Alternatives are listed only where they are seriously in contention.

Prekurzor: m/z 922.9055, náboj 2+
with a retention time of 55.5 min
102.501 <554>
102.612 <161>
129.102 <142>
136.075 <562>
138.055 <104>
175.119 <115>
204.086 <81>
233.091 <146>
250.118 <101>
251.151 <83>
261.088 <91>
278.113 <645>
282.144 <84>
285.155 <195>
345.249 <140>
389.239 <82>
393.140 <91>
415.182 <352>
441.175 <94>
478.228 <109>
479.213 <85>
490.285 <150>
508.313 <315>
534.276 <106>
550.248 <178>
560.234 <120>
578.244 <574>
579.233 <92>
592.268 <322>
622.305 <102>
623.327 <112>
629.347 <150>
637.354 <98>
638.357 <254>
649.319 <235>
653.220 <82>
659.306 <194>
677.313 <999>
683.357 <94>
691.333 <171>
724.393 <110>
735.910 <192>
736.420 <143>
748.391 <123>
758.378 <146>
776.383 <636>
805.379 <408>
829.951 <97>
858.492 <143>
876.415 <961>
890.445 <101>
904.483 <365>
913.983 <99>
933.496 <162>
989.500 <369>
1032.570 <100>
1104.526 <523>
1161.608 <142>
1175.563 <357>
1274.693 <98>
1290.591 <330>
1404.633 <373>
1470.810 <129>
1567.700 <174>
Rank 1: YNYNDADIANVNSSER (99%)
PTMs: none; Molecular formula: C76H113N23O31; Monoisotopic mass: 1843.7973 Da; Precursor error: -0.5 ppm; Cleavages seen: 12 of 15; Neutral mass: 1843.796 Da; Stretches of unproven order: Y1-N2, S13-E15
Explained peaks:
ion	m/z
imm(Y)	136.075
y1	175.119
a2	250.118
b2-NH3	261.088
b2	278.113
internal-ANV	285.155
internal-YND	393.140
internal-DADI	415.182
b3	441.175
y4	478.228
y5	592.268
b5-NH3	653.220
y6	691.333
y7	805.379
y8	876.415
y9	989.500
y10	1104.526
y11	1175.563
y12	1290.591
y13	1404.633
y14	1567.700

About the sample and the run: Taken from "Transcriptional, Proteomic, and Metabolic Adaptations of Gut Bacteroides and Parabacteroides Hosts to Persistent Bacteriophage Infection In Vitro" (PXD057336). Protein digestion was performed with trypsin. Instrument: Orbitrap Exploris 480; fragmentation: HCD.